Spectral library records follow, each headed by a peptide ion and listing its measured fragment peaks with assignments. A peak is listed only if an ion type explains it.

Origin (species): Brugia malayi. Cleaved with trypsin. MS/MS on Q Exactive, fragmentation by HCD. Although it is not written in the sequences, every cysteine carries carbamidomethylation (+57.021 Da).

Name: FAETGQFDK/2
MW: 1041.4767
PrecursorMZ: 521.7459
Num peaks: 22
101.071 5 imm. Q
102.055 3 imm. E
120.080 100 imm. F
129.102 8 y1-H2O
130.086 6 y1-NH3
147.112 7 y1
158.091 2 int GQ-CO
159.075 2 int TG
173.091 2 int AE-CO
186.086 5 int GQ
191.117 23 a2
201.086 2 int AE
219.111 14 b2
262.138 5 y2
287.133 6 int TGQ
348.153 2 b3
409.205 6 y3
594.284 5 y5
695.331 9 y6
806.361 6 y7-H2O
824.373 17 y7
895.410 7 y8
Probability correct: 0.99

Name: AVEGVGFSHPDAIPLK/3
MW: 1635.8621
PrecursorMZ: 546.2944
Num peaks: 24
102.055 6 imm. E
110.071 32 imm. H
120.081 23 imm. F
129.102 24 y1-H2O
130.086 20 y1-NH3
143.118 100 a2
147.113 24 y1
169.061 6 int EG-H2O
171.112 31 b2
183.149 26 int IP-CO
187.071 7 int EG
197.103 5 int SH-CO
211.144 13 int IP
213.087 12 int PD
225.098 11 int SH
260.196 10 y2
284.123 14 int PDA
357.249 40 y3
591.318 19 y11++
669.363 15 y13++
724.878 11 y14-H2O++
733.884 27 y14++
753.448 16 y7
981.478 5 b10
Probability correct: 0.99

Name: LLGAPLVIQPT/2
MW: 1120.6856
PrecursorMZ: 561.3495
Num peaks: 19
101.071 6 imm. Q
102.055 7 y1-H2O
120.065 11 y1
199.107 7 y2-H2O
199.180 32 a2
217.117 100 y2
227.174 14 b2
242.149 11 int LGA
284.196 22 b3
310.211 32 int PLV
327.164 12 y3-H2O
327.238 6 a4
339.201 9 int IQP
355.232 9 b4
423.294 10 int PLVI
438.269 9 int VIQP
452.284 7 b5
551.353 21 int PLVIQ
664.435 12 b7
Probability correct: 0.99

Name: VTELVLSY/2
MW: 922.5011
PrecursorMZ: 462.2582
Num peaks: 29
102.055 7 imm. E
136.075 83 imm. Y
173.128 20 a2
182.080 100 y1
183.112 35 b2-H2O
185.164 14 int LV-CO
201.123 27 b2
203.102 10 int TE-CO
213.086 9 int TE-H2O
213.159 15 int LV
215.138 14 int EL-CO
231.097 37 int TE
243.133 13 int EL
251.101 7 y2-H2O
269.112 49 y2
282.180 6 int VLS-H2O
300.190 5 int VLS
312.154 32 b3-H2O
326.170 7 int TEL-H2O
330.165 19 b3
342.201 5 int ELV
344.180 31 int TEL
364.184 4 y3-H2O
415.253 9 a4
425.238 10 b4-H2O
443.248 32 b4
514.323 4 a5
524.306 7 b5-H2O
542.317 10 b5
Probability correct: 0.99

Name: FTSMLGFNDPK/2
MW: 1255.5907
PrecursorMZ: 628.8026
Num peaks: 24
104.053 3 imm. M
120.080 100 imm. F
129.102 14 y1-H2O
130.086 4 y1-NH3
147.112 12 y1
171.076 3 int TS-H2O
189.086 6 int TS
191.084 6 int SM-CO
219.079 6 int SM
221.127 27 a2
226.154 6 y2-H2O
231.112 23 b2-H2O
244.164 57 y2
249.122 15 b2
318.144 16 b3-H2O
336.154 6 b3
359.190 4 y3
434.166 4 int GFND
473.234 4 y4
620.302 6 y5
677.322 26 y6
790.405 19 y7
921.442 7 y8
1008.476 24 y9
Probability correct: 0.99